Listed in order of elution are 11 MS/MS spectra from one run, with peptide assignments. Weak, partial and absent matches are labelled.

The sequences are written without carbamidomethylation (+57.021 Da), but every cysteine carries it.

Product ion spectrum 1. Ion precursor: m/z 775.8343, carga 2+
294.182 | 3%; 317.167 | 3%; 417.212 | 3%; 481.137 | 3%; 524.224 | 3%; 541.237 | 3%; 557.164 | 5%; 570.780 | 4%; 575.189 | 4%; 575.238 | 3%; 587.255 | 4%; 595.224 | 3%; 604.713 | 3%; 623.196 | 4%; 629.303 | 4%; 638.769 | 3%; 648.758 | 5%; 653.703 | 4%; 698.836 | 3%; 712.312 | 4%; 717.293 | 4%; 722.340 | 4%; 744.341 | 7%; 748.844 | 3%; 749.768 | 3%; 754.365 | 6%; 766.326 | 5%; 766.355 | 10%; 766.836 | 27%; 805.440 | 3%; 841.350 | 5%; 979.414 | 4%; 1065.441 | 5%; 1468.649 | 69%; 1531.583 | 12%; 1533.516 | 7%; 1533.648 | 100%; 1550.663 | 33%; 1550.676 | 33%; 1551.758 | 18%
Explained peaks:
841.350  y8
1065.441  y10 +SH
524.224  y10-H2O++
766.836  p-H2O++
1550.676  p
Ranking:
- QPIM(ox)SHFGGEGCSK, 0.60
Precursor neutral mass: 1549.654 Da

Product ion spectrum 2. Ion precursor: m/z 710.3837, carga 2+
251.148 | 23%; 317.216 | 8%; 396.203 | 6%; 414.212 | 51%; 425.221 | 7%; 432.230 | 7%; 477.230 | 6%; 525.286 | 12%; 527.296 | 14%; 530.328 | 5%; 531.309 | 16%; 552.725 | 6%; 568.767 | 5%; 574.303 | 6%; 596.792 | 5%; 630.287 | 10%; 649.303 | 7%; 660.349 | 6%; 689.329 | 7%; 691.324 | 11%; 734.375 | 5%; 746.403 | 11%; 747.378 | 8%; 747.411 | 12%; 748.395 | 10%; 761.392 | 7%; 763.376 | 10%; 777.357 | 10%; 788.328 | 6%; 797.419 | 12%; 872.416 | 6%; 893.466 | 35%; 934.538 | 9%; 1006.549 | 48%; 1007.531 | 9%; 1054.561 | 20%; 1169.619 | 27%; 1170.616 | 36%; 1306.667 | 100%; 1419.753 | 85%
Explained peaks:
317.216  y3 +AVK
530.328  y5 +VN
746.403  y7 +SE
893.466  y8 +F
1006.549  y9 +L
1169.619  y10 +Y
1306.667  y11 +H
251.148  b2 +IH
414.212  b3 +Y
527.296  b4 +L
761.392  b6 +FS
396.203  b3-H2O
872.416  b7-H2O
1419.753  p
477.230  int LFSE
1170.616  y10 isotope
Ranking:
- IHYLFSEVNAVK, 0.99
Calculated mass: 1418.7558 Da; Precursor neutral mass: 1418.753 Da

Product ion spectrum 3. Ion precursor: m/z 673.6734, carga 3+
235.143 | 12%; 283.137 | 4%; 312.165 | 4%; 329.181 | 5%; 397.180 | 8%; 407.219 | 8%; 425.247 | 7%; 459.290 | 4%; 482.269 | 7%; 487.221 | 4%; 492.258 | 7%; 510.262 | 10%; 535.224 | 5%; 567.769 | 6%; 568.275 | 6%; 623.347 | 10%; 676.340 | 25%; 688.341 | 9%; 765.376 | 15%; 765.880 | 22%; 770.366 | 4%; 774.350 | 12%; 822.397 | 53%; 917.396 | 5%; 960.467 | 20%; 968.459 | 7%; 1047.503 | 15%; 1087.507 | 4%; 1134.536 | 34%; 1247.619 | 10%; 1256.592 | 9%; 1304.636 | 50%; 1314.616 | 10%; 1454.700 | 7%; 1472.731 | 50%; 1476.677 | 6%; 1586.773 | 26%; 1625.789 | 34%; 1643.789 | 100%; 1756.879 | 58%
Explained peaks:
459.290  y4
676.340  y6 +GC
960.467  y8 +FH
1047.503  y9 +S
1134.536  y10 +S
567.769  y10++
1247.619  y11 +L
1304.636  y12 +G
688.341  y13++ +A
1472.731  y14 +P
765.376  y15++ +G
1586.773  y16 +G
1643.789  y17 +G
822.397  y17++
1756.879  y18 +L
329.181  y3-NH3
1454.700  y14-H2O
1625.789  y17-H2O
235.143  a2
283.137  int GGPA
568.275  y10++ isotope
765.880  y15++ isotope
Ranking:
- VYLGGGPAGLSSFHGCLQAK, 0.99
Calculated mass: 2018.0044 Da; Precursor neutral mass: 2017.998 Da

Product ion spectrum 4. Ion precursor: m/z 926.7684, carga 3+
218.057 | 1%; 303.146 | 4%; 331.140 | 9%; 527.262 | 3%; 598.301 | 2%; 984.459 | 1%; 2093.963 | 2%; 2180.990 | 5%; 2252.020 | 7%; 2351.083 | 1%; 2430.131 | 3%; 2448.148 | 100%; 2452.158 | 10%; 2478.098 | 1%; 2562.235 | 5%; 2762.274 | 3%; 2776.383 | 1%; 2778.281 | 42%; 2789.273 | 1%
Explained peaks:
2093.963  y18
2180.990  y19 +S
2252.020  y20 +A
2351.083  y21 +V
2448.148  y22 +P
218.057  b2 +CG
331.140  b3 +I
527.262  b5 +PV
598.301  b6 +A
2478.098  b22
2430.131  y22-H2O
303.146  a3
2778.281  p
Ranking:
- CGIPVASQCIDGTLNTPECFKEPGK, 0.90
Calculated mass: 2777.2823 Da; Precursor neutral mass: 2777.283 Da

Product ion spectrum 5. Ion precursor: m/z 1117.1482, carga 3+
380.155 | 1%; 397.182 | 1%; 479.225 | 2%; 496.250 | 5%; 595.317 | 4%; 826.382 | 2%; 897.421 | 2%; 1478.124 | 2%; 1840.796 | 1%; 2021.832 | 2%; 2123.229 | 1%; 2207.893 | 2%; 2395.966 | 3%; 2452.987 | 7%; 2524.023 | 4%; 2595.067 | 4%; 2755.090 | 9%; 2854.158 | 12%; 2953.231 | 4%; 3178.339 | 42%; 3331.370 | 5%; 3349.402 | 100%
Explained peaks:
2021.832  y17
2207.893  y18 +W
2395.966  y20 +GM
2452.987  y21 +G
2524.023  y22 +A
2595.067  y23 +A
2755.090  y24 +C
2854.158  y25 +V
2953.231  y26 +V
3178.339  y28 +PQ
397.182  b4
496.250  b5 +V
595.317  b6 +V
826.382  b8 +CA
897.421  b9 +A
1840.796  b17
380.155  b4-NH3
479.225  b5-NH3
3349.402  p
Ranking:
- GNPQVVCAAGGMWNNHFPTCEDVTCEAAEK, 0.90
Calculated mass: 3348.4057 Da; Precursor neutral mass: 3348.423 Da

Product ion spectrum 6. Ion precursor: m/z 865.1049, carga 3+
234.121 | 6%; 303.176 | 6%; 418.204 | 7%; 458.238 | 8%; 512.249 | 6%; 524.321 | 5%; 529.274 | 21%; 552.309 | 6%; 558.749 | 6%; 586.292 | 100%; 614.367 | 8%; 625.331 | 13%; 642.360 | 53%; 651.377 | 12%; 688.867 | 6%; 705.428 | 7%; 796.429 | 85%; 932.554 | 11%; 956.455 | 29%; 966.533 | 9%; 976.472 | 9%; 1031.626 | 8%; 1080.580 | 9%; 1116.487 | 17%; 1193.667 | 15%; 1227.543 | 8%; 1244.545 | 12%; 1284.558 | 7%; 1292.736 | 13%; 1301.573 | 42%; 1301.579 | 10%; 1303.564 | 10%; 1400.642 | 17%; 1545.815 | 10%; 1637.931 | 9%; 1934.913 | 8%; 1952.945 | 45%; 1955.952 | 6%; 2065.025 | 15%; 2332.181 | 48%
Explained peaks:
303.176  y2 +QR
418.204  y3 +D
586.292  y5 +PA
796.429  y7 +PL
956.455  y8 +C
1116.487  y9 +C
558.749  y9++
1244.545  y10 +Q
1301.573  y11 +G
1400.642  y12 +V
976.472  y17++
2065.025  y18 +L
2332.181  y21 +PVA
458.238  b4
529.274  b5 +A
642.360  b6 +L
966.533  b9 +PVQ
1080.580  b10 +N
1193.667  b11 +L
1292.736  b12 +V
1934.913  y17-NH3
512.249  b5-NH3
625.331  b6-NH3
234.121  a2
614.367  a6
552.309  int PVQNL
651.377  int PVQNLV
Ranking:
- NFPVALPVQNLVGQCCPLPADQR, 0.99
Calculated mass: 2592.2941 Da; Precursor neutral mass: 2592.293 Da

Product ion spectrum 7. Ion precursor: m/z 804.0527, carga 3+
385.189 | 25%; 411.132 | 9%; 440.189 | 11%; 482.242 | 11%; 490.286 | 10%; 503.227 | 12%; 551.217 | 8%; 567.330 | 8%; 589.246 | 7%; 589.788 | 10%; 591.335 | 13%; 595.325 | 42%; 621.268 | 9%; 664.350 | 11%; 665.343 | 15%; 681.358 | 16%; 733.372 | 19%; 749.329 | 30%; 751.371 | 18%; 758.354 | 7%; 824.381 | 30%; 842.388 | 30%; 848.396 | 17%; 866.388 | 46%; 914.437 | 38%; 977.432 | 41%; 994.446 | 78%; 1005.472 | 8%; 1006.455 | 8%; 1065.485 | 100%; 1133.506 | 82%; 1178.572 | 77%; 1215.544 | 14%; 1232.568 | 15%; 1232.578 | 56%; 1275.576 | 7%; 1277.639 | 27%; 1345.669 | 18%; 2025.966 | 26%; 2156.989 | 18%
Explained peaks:
994.446  y8
1065.485  y9 +A
1178.572  y10 +L
589.788  y10++
824.381  y14++
1232.578  b10
1345.669  b11 +L
977.432  y8-NH3
503.227  b4-NH3
1215.544  b10-NH3
Ranking:
- YPKMSRPQDELAEEGEEVFR, 0.90
Calculated mass: 2409.1271 Da; Protein: Acyl-coenzyme A thioesterase 11 (A0A8C7TY89); Precursor neutral mass: 2409.136 Da

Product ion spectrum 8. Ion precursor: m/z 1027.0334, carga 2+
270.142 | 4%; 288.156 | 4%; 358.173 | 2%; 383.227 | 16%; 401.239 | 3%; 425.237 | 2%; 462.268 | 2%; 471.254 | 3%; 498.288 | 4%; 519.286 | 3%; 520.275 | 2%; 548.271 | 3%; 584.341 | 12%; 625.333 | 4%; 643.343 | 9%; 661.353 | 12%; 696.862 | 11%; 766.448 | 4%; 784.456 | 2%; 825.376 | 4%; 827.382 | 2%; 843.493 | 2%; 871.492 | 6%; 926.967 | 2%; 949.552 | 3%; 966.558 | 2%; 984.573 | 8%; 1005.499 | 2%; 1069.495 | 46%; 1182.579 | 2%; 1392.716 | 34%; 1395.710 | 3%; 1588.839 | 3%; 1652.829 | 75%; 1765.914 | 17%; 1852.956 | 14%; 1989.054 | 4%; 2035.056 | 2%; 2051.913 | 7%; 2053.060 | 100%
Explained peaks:
825.376  y7
1069.495  y9 +PF
1182.579  y10 +I
1392.716  y12 +PI
696.862  y12++
1652.829  y14 +PY
1765.914  y15 +L
1852.956  y16 +S
288.156  b3 +TVS
401.239  b4 +L
498.288  b5 +P
661.353  b6 +Y
871.492  b8 +PI
984.573  b9 +I
1005.499  y9-CH4SO
1588.839  y14-CH4SO
270.142  b3-H2O
383.227  b4-H2O
643.343  b6-H2O
966.558  b9-H2O
843.493  a8
2053.060  p
358.173  int PYP
584.341  int PYPII
Ranking:
- TVSLPYPIIPFSSETVM(ox)R, 0.90
Calculated mass: 2052.0602 Da; Precursor neutral mass: 2052.052 Da

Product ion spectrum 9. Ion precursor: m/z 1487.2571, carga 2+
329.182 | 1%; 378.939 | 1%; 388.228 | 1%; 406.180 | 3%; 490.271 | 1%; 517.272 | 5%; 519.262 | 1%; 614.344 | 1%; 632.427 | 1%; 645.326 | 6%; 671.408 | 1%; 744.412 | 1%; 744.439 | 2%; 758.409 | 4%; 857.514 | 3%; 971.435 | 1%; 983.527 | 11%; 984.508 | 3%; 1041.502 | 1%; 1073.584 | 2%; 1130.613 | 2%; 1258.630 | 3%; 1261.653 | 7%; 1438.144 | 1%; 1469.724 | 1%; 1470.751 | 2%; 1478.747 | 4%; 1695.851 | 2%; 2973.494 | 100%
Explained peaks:
388.228  y3 +NVR
517.272  y4 +E
645.326  y5 +Q
758.409  y6 +I
983.527  y8 +PQ
1258.630  y11 +SST
744.439  b7
857.514  b8 +L
1073.584  b10 +TD
1130.613  b11 +G
1261.653  b12 +M
1695.851  y16-NH3
1478.747  p-NH3++
2973.494  p
Ranking:
- SVSMIILLTDGMPNSGVSSTPQIQENVR, 0.90
Calculated mass: 2972.4947 Da; Precursor neutral mass: 2972.500 Da

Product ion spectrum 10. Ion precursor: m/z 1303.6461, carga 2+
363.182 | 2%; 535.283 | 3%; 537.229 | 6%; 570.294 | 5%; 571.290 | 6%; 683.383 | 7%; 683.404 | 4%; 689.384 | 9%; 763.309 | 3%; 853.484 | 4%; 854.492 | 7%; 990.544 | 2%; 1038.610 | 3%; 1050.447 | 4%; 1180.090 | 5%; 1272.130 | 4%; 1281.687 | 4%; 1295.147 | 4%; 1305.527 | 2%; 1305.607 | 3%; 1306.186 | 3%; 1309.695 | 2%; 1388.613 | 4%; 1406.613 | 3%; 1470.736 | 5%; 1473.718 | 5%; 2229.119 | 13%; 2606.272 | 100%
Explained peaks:
570.294  y5
683.383  y6 +L
853.484  y8 +GL
2229.119  y21
1050.447  b9
1406.613  b13
1388.613  b13-H2O
2606.272  p
Ranking:
- TFEPEAM(ox)EVDAAVYALGLLPNPSR, 0.90
Calculated mass: 2605.2734 Da; Precursor neutral mass: 2605.278 Da

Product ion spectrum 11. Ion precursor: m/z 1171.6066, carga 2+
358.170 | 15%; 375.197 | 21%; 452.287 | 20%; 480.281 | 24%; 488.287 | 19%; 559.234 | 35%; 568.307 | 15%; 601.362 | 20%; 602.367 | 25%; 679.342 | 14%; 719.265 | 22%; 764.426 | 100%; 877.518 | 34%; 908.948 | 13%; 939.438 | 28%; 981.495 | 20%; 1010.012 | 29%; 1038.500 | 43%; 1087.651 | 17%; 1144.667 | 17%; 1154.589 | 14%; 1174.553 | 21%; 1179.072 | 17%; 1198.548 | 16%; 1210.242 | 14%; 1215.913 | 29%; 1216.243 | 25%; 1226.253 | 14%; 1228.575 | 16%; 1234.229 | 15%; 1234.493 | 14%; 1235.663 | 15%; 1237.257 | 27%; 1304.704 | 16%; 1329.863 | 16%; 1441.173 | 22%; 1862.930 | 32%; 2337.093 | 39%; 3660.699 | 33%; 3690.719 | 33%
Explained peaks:
375.197  y3 +NNK
488.287  y4 +I
601.362  y5 +L
764.426  y6 +Y
877.518  y7 +L
1087.651  y9 +PL
1144.667  y10 +G
1304.704  y11 +C
1862.930  y16
981.495  y17++ +V
1010.012  y18++ +G
480.281  b5
939.438  b9
1038.500  b10 +V
1198.548  b11 +C
358.170  y3-NH3
452.287  a5
Ranking:
- (pyro)-QLVGVSEQDVCGPLLYLINNK, 0.99
Calculated mass: 2341.1988 Da; Precursor neutral mass: 2341.199 Da

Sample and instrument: Enzyme: trypsin. Which instrument? timsTOF Pro.